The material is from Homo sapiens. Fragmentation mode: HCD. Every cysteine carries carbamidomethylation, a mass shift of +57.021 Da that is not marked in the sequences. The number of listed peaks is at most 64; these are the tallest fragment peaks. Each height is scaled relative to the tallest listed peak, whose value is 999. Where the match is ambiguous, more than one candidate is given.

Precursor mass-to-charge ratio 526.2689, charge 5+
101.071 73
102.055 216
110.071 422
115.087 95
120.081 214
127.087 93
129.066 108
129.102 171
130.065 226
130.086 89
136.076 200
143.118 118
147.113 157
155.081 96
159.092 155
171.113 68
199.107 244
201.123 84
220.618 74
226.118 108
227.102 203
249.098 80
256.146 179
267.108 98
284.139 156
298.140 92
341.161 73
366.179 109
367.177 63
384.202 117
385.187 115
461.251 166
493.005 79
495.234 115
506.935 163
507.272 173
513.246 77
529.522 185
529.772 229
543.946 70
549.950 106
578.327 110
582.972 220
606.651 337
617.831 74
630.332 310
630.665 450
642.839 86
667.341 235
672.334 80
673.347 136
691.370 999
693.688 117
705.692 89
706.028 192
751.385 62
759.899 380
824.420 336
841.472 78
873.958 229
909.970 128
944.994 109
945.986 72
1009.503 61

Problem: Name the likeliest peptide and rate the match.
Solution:
* AGPWTPEAAVEHPEAVRQLHREF (99%)

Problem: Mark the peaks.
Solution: 101.071 (a2+), 102.055 (imm E), 110.071 (imm H), 120.081 (imm F), 127.087 (internal GP-CO), 129.066 (b2+), 143.118 (internal AV-CO), 155.081 (internal GP), 159.092 (imm W), 171.113 (internal AV), 199.107 (internal TP), 226.118 (b3+), 227.102 (internal PE), 249.098 (internal EH-H2O), 256.146 (internal PW-CO), 267.108 (internal EH), 284.139 (internal PW), 298.140 (internal PEA), 341.161 (internal GPW), 366.179 (internal VEH), 367.177 (internal PWT-H2O), 385.187 (internal PWT), 461.251 (y11+++), 495.234 (b5-H2O+), 506.935 (y12+++), 507.272 (y12+++ iso1), 513.246 (b5+), 549.950 (y13+++), 578.327 (y9++), 582.972 (y14+++), 606.651 (y15+++), 630.332 (y16+++), 630.665 (y16+++ iso1), 642.839 (y10++), 673.347 (y17+++), 691.370 (y11++), 705.692 (y18+++), 706.028 (y18+++ iso1), 751.385 (y12-NH3++), 759.899 (y12++), 824.420 (y13++), 873.958 (y14++), 944.994 (y16++)

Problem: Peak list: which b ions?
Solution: b2, b3 and b5.